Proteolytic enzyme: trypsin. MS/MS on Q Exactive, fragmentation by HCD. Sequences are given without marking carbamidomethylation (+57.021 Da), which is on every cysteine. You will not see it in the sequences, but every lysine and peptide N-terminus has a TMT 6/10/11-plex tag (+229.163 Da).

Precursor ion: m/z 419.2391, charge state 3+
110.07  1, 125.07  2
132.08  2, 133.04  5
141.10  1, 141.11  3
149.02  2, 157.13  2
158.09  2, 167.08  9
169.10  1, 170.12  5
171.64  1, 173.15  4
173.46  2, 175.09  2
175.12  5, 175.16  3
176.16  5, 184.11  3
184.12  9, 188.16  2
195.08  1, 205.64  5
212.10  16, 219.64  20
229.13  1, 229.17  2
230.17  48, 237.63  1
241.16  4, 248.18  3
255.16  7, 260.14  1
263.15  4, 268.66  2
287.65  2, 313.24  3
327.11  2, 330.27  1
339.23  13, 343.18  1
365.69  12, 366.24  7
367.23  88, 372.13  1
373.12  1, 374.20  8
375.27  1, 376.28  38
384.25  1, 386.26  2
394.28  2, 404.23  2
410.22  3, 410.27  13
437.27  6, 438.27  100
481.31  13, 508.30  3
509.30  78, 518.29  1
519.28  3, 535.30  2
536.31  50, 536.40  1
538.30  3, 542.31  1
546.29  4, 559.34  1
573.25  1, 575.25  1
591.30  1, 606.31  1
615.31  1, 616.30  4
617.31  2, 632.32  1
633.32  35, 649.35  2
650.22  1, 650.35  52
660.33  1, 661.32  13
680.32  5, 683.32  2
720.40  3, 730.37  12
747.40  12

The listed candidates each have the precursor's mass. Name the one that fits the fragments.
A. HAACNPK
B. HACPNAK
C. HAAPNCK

It is C, HAAPNCK. Count of matched b and y ions: 9 for A, 5 for B and 13 for C.

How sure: 98%
Fragment annotation:
110.07 → H immonium
133.04 → C(cam) immonium
141.10 → int(AP-CO)
169.10 → int(AP)
184.12 → b1++
212.10 → int(PN)
219.64 → b2++
230.17 → tag ion
255.16 → b3++
260.14 → y2-NH3++
268.66 → y2++
339.23 → a1
365.69 → y4-NH3++
367.23 → b1
372.13 → int(PNC)
374.20 → y4++
376.28 → y1
410.27 → a2
438.27 → b2
481.31 → a3
509.30 → b3
518.29 → y2-H2O
519.28 → y2-NH3
536.31 → y2
633.32 → y3-NH3
650.35 → y3
720.40 → b5
730.37 → y4-NH3
747.40 → y4